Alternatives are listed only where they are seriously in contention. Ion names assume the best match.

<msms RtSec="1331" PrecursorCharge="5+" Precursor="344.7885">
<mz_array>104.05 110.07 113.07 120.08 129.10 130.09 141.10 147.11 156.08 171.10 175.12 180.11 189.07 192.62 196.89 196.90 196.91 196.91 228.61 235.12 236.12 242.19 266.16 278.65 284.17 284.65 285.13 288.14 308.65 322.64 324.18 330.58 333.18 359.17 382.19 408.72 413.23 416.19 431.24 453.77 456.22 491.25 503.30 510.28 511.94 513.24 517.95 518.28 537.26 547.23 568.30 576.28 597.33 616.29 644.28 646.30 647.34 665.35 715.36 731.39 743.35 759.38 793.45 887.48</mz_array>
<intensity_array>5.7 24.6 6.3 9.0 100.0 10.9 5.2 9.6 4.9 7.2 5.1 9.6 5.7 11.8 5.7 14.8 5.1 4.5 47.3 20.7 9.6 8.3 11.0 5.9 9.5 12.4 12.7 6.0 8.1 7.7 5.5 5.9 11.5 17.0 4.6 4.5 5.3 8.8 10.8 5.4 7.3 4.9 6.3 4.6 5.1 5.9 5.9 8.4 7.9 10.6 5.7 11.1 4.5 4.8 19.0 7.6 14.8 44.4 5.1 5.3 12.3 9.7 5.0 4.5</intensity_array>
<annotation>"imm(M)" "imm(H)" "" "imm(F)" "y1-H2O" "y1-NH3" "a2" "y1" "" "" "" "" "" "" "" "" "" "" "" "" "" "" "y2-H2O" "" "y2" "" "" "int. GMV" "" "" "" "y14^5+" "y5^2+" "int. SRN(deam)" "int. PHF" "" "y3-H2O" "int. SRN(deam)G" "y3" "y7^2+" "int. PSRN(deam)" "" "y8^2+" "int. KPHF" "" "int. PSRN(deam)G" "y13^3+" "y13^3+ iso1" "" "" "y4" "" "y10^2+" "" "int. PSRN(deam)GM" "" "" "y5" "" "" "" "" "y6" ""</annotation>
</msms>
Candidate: APSRN(deam)GMVLKPHFHK - 99%
Modifications: deamidation on N5 | Molecular formula: C77H122N24O19S | Intensity explained: 54% | Bond coverage: 11 of 14 | Precursor neutral mass: 1718.906 Da

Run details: Source species: Homo sapiens. Sample details: strain: HEK293; material: cells; fraction: 04. Proteins were cut into peptides with trypsin. The spectra were recorded with HCD fragmentation.